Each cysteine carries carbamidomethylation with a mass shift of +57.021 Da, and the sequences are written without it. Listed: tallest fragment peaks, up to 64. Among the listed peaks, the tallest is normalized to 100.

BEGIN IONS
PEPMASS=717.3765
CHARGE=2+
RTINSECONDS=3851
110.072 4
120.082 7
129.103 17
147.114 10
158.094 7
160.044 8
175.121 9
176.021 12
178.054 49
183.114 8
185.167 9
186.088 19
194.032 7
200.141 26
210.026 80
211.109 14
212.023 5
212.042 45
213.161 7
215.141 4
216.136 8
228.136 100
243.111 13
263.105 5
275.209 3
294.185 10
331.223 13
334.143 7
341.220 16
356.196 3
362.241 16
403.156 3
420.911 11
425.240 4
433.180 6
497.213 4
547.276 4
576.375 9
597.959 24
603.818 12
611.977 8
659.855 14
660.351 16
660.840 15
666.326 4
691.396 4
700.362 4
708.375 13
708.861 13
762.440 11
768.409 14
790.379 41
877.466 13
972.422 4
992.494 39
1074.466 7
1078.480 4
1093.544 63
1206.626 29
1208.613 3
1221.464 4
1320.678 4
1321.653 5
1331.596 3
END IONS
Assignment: INLTDDADTISKK
Conf.: almost certain, 99%
Modifications: none
Formula: C60H104N16O24
Calculated monoisotopic mass: 1432.7409 Da
Cleavages seen: 11 of 12
Measured neutral mass: 1432.738 Da
Order not shown by the fragments: T9-I10
Peak assignments: 129.103 = y1-18; 147.114 = y1; 200.141 = a2; 211.109 = b2-17; 215.141 = internal LT; 216.136 = internal SK; 228.136 = b2; 275.209 = y2; 341.220 = b3; 362.241 = y3; 425.240 = b4-17; 547.276 = y10^2; 576.375 = y5; 603.818 = y11^2; 660.840 = y12^2; 691.396 = y6; 708.375 = prec-18^2; 762.440 = y7; 877.466 = y8; 992.494 = y9; 1093.544 = y10; 1206.626 = y11; 1320.678 = y12

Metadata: The digesting enzyme was trypsin. What were the spectra measured on? Q Exactive.